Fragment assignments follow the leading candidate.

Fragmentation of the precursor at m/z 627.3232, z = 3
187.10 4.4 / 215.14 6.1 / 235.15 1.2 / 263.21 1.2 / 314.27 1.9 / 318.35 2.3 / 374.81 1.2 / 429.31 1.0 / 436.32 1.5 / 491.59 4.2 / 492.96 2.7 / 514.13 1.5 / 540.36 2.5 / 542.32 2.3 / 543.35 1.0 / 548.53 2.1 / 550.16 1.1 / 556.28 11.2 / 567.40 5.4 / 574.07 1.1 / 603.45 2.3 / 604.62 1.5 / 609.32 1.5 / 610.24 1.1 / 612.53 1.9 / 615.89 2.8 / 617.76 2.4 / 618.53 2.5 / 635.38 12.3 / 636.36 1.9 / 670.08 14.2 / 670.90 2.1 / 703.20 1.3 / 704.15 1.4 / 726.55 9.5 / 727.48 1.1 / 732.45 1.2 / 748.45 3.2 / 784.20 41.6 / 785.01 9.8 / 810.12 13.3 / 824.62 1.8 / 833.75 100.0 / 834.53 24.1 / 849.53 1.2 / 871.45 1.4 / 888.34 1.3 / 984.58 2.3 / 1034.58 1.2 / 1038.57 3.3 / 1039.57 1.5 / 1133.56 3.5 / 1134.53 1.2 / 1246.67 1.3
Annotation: 603.45 (y4) | 491.59 (y7 2+) | 670.08 (y10 2+) | 726.55 (y11 2+) | 784.20 (y12 2+) | 833.75 (y13 2+) | 556.28 (y13 3+) | 215.14 (b2) | 542.32 (b5) | 187.10 (a2) | 543.35 (b5 13C)
Top candidate: DVVDLDEIHQIELWR (confidence 99%)
Modified residues: none | Chemical formula: C84H130N22O27 | Precursor mass error: +0.1 ppm | Intensity explained: 60% | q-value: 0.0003 | Protein: Allene oxide synthase-lipoxygenase protein (CGI_10011553, K1PVF1) | Protein positions: 63-77 | Protein's organism: Magallana gigas | Observed mass: 1878.948 Da | Stretches of unproven order: D1-V2, D6-I8, H9-I11, E12-R15

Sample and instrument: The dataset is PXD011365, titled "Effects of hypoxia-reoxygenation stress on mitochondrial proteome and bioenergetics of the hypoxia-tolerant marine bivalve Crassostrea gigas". This sample is of Magallana gigas origin. Conditions of this sample: material: gill mitochondria; extract: phosphoprotein-enriched mitochondrial proteins. Enzymatic digestion was performed using trypsin. Fragmented using CID. Fragment masses are of low resolution, good to about 0.5 m/z.